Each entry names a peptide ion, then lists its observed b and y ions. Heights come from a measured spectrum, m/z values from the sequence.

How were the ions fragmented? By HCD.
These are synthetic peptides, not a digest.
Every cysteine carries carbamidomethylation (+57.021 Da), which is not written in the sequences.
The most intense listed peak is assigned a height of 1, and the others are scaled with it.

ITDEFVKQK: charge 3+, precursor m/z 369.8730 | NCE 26
1. 147.113|0.080 y1
2. 215.139|0.043 b2
3. 275.171|0.101 y2
4. 389.727|0.145 y6++
5. 403.266|0.204 y3
6. 447.240|0.324 y7++
7. 497.764|1.000 y8++
8. 502.335|0.195 y4
9. 649.403|0.253 y5
10. 778.446|0.306 y6
11. 893.473|0.099 y7

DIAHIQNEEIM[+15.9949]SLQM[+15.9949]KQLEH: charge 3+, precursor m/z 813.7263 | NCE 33
1. 156.077|1.000 y1
2. 229.118|0.103 b2
3. 285.119|0.102 y2
4. 300.155|0.020 b3
5. 398.203|0.087 y3
6. 401.200|0.010 y6++
7. 437.214|0.318 b4
8. 461.225|0.059 b8++
9. 521.771|0.017 y8++
10. 525.746|0.068 b9++
11. 526.262|0.081 y4
12. 550.298|0.170 b5
13. 565.287|0.038 y9++
14. 582.288|0.040 b10++
15. 638.805|0.018 y10++
16. 654.357|0.070 y5
17. 655.806|0.020 b11++
18. 678.357|0.108 b6
19. 695.347|0.021 y11++
20. 699.322|0.014 b12++
21. 792.400|0.164 b7
22. 801.392|0.066 y6
23. 921.442|0.106 b8
24. 929.451|0.052 y7
25. 945.440|0.023 y15++
26. 957.458|0.018 b16++
27. 1001.982|0.021 y16++
28. 1042.535|0.021 y8
29. 1050.485|0.213 b9
30. 1070.512|0.016 y17++
31. 1129.567|0.038 y9
32. 1163.569|0.085 b10

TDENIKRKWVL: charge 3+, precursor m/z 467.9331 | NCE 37
1. 132.102|0.564 y1
2. 217.082|1.000 b2
3. 231.170|0.216 y2
4. 346.124|0.042 b3
5. 415.274|0.077 y6++
6. 460.167|0.033 b4
7. 471.816|0.188 y7++
8. 528.837|0.386 y8++
9. 545.345|0.070 y4
10. 586.315|0.202 b9++
11. 593.359|0.664 y9++
12. 635.849|0.055 b10++
13. 650.872|0.860 y10++
14. 701.446|0.389 y5
15. 829.541|0.737 y6
16. 942.625|0.259 y7
17. 1056.668|0.204 y8

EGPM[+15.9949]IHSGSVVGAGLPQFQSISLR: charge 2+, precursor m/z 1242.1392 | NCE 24
1. 175.119|0.261 y1
2. 288.203|0.049 y2
3. 375.235|0.252 y3
4. 431.159|0.059 b4
5. 488.319|0.044 y4
6. 544.244|0.170 b5
7. 575.351|0.145 y5
8. 681.302|0.333 b6
9. 703.410|0.089 y6
10. 768.334|0.172 b7
11. 825.356|0.040 b8
12. 850.478|0.087 y7
13. 912.388|0.055 b9
14. 970.521|0.234 y19++
15. 978.537|0.031 y8
16. 1011.456|0.221 b10
17. 1027.063|0.091 y20++
18. 1075.589|1.000 y9
19. 1110.525|0.378 b11
20. 1149.107|0.268 y22++
21. 1167.546|0.115 b12
22. 1177.618|0.253 y23++
23. 1188.674|0.095 y10
24. 1238.583|0.248 b13
25. 1245.695|0.407 y11
26. 1295.605|0.047 b14
27. 1316.732|0.087 y12
28. 1373.754|0.606 y13
29. 1408.689|0.449 b15
30. 1472.822|0.305 y14
31. 1505.742|0.029 b16
32. 1571.890|0.096 y15
33. 1658.922|0.044 y16
34. 1715.944|0.145 y17
35. 1802.976|0.210 y18
36. 1908.927|0.029 b19
37. 1940.035|0.116 y19

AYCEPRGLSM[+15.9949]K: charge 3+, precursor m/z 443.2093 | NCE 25
1. 147.113|0.012 y1
2. 235.108|0.069 b2
3. 294.148|0.005 y2
4. 354.197|0.002 y6++
5. 381.180|0.007 y3
6. 395.138|0.015 b3
7. 402.723|0.140 y7++
8. 467.245|0.067 y8++
9. 524.181|0.003 b4
10. 547.260|1.000 y9++
11. 551.286|0.005 y5
12. 628.792|0.193 y10++
13. 707.387|0.001 y6
14. 804.440|0.027 y7
15. 933.482|0.002 y8